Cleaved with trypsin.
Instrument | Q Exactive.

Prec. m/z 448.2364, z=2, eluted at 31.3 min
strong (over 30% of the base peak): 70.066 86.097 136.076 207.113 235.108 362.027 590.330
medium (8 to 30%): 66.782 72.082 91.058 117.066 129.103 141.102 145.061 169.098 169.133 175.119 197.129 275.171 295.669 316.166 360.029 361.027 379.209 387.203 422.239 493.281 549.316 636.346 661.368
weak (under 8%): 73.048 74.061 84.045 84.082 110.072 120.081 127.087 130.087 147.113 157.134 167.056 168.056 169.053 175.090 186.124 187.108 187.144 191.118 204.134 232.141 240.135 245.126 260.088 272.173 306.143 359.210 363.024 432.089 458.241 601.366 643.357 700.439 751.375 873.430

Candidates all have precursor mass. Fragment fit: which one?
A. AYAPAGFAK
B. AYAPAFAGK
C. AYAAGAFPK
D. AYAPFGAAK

B (AYAPAFAGK). Matches (b and y ions) = 8 for A, 10 for B, 6 for C and 7 for D.

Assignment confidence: 99%
Fragment assignments:
| m/z | ion |
|---|---|
| 70.066 | immonium P |
| 84.082 | immonium K-17 |
| 120.081 | immonium F |
| 129.103 | y1-18 |
| 130.087 | y1-17 |
| 136.076 | immonium Y |
| 141.102 | int(AP-28) |
| 147.113 | y1 |
| 169.098 | int(AP) |
| 186.124 | y2-18 |
| 187.108 | y2-17 |
| 204.134 | y2 |
| 207.113 | a2 |
| 235.108 | b2 |
| 240.135 | int(APA) |
| 275.171 | y3 |
| 295.669 | y6^2 |
| 306.143 | b3 |
| 316.166 | int(PAF) |
| 387.203 | int(APAF) |
| 422.239 | y4 |
| 493.281 | y5 |
| 590.330 | y6 |
| 661.368 | y7 |